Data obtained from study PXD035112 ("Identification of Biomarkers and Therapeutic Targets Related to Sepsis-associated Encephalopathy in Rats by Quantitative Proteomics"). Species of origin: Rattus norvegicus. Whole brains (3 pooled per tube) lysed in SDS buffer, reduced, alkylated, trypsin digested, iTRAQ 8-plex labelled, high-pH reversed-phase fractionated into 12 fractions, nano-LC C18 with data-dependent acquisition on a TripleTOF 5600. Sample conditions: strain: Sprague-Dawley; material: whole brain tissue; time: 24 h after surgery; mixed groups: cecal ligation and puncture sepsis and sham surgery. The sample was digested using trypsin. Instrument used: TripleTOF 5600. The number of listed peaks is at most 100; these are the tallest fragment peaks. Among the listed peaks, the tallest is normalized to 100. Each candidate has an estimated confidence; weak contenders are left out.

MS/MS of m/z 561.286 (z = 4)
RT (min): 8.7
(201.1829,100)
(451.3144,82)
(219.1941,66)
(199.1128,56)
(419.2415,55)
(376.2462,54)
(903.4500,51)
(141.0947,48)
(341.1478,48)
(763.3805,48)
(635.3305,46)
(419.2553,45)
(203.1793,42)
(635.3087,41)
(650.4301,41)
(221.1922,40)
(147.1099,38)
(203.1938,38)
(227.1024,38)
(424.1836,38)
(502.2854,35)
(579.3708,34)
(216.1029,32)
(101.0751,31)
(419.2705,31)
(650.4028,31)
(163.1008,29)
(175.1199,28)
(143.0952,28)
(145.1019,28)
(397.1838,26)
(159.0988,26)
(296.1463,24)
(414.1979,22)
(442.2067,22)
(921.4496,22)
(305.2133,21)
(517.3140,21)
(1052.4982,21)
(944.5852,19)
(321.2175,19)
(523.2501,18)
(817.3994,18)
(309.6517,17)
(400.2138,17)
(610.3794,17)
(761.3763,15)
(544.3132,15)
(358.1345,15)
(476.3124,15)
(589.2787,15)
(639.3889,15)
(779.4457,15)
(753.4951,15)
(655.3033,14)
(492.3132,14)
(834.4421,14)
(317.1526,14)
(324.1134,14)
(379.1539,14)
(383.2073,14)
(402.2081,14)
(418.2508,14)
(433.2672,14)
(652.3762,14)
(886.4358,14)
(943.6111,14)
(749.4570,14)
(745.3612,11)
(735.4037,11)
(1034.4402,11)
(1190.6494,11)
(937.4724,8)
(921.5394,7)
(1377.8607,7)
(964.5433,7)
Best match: [+304.2054]-NTDQASMPENTVAQK[+304.2054] (confident, 99%)
Explained intensity: 24%
Backbone bonds with an ion: 9 of 14
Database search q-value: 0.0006
Precursor neutral mass: 2241.115 Da
Fragment assignments: 451.3144: y1, 579.3708: y2, 650.4028: y3, 1190.6494: y8, 419.2553: b1, 635.3305: b3, 763.3805: b4, 834.4421: b5, 921.4496: b6, 1052.4982: b7, 502.2854: b2-H2O, 745.3612: b4-H2O, 817.3994: b5-NH3, 903.4500: b6-H2O, 492.3132: a2, 400.2138: int(TVAQ)